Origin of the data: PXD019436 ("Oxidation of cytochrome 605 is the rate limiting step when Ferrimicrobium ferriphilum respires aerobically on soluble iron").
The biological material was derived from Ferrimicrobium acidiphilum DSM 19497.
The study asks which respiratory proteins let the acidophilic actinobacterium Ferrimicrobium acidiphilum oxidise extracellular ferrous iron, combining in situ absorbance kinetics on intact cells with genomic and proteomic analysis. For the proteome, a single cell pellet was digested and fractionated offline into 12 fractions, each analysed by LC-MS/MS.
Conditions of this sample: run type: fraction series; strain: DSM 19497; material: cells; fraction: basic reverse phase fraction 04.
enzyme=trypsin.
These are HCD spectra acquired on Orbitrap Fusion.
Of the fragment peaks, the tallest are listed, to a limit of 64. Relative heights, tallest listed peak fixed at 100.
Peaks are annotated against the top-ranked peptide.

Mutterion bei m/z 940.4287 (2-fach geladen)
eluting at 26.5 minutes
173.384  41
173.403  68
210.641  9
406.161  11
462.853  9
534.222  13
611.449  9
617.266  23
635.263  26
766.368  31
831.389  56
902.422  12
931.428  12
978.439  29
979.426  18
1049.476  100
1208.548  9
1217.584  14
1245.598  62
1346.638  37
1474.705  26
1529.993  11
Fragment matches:
* 1049.476 = b9
* 1245.598 = b11
* 831.389 = y9
* 1346.638 = b12
* 766.368 = b14^2
* 978.439 = b8
* 635.263 = y7
* 1474.705 = b13
* 617.266 = b5
* 534.222 = y6
* 931.428 = precursor-H2O^2
* 902.422 = y10
* 406.161 = y5
Proposed peptide: EAMERPTYAPVTQGADGS
P(correct): 90%
Mods: none; Molecular formula: C78H122N22O30S; Intensity explained: 70%; Bond coverage: 7 of 17; Species: Ferrimicrobium acidiphilum; Observed mass: 1878.843 Da; Termini: one end was not made by the enzyme